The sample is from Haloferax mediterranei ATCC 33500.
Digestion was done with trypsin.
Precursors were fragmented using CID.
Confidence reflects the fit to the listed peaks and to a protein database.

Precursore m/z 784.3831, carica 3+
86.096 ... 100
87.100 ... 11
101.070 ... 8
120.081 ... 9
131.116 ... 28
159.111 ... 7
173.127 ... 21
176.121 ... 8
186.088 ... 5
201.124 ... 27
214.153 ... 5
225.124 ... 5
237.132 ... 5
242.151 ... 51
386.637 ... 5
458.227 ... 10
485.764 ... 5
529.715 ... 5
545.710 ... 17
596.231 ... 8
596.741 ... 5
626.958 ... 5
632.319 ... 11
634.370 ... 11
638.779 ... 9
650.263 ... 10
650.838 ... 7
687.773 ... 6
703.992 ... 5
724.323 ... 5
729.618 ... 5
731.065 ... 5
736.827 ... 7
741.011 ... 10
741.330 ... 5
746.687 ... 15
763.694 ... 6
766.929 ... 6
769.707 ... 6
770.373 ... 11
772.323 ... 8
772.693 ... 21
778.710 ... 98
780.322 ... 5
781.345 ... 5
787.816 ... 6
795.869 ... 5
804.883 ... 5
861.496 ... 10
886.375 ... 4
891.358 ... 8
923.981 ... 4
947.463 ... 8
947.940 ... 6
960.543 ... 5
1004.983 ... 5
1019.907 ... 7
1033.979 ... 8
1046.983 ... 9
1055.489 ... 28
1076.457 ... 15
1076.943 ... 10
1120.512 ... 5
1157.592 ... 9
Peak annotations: immonium L/I 86.096 | precursor-NH3+++ 778.710 | b(2) 242.151 | y(19)++ 1055.489 | int. IS 201.124 | int. IS-CO 173.127 | b(10)++ 545.710 | y(20)+++ 746.687 | immonium L/I iso1 87.100 | y(5) 634.370 | y(7) 861.496 | b(4) 458.227 | y(19)-NH3++ 1046.983 | immonium F 120.081 | y(17)++ 947.463 | b(11)++ 596.231 | immonium Q 101.070 | b(14)-H2O++ 736.827 | b(13)-NH3++ 687.773 | b(2)-NH3 225.124 | y(18)++ 1004.983 | a(2) 214.153
Suggested sequence: IQTDADVHGDTISVNLQALFR, carrying a calcium ion in place of two protons (+37.947 Da) at an undetermined site
Assignment confidence: 40%
Measured neutral mass: 2350.127 Da